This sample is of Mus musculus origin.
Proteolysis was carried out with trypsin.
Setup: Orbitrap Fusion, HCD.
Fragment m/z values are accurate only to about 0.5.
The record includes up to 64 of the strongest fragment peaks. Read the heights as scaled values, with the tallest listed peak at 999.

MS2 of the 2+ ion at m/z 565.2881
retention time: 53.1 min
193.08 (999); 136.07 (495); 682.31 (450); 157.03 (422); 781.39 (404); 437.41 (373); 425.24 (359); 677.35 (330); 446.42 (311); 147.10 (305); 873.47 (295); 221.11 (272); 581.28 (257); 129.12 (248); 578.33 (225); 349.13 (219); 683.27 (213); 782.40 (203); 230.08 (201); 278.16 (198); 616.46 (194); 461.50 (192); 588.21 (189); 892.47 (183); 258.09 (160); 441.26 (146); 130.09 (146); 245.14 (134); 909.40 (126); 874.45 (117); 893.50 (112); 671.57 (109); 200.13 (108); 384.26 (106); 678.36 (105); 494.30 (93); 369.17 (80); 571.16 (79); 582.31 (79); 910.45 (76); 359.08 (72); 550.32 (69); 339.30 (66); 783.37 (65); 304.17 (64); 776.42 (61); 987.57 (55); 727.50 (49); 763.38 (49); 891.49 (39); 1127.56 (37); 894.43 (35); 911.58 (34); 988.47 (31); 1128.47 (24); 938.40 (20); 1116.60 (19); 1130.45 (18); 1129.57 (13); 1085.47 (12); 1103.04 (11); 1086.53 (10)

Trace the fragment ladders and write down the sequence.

Charge 2+ and m/z 565.2881 put the neutral mass of the precursor at 1128.562 Da.

y ladder as read from the C-terminus, with water plus a proton (19.018) as the base:
y1 147.10: +128.08 = K/Q
y2 278.16: +131.06 = M
y3 425.24: +147.08 = F
y? 581.28: +156.04 = a gap (could be R, or G + V, in either order)
y? 682.31: +101.03 = T
y? 781.39: +99.08 = V
y? 909.40: +128.01 = K/Q
Taking the last y ion from MH+ leaves 220.17 = a gap (could be G + Y, in either order)

For the b series, read from the N-terminus and start from a proton (1.007):
b2 221.11: +220.10 = a gap (could be G + Y, in either order)
b3 349.13: +128.02 = K/Q

Partial sequence: [gap 220.10](K/Q)VT[gap 156.04]FM(K/Q).

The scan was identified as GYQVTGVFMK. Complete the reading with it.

GY weighs 220.085, for the gap of 220.10.
GV weighs 156.090, for the gap of 156.04.
Total: 1128.564 Da calculated, 1128.562 Da from the precursor.

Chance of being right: 0.99
Ions assigned: 129.12 [y_1-H2O], 136.07 [imm(Y)], 147.10 [y_1], 193.08 [a_2], 221.11 [b_2], 278.16 [y_2], 349.13 [b_3], 425.24 [y_3], 446.42 [y_8-H2O²⁺], 578.33 [a_6], 581.28 [y_5], 582.31 [y_5+i], 588.21 [b_6-H2O], 682.31 [y_6], 683.27 [y_6+i], 763.38 [y_7-H2O], 781.39 [y_7], 782.40 [y_7+i], 891.49 [y_8-H2O], 892.47 [y_8-NH3], 893.50 [y_8-NH3+i], 909.40 [y_8], 910.45 [y_8+i]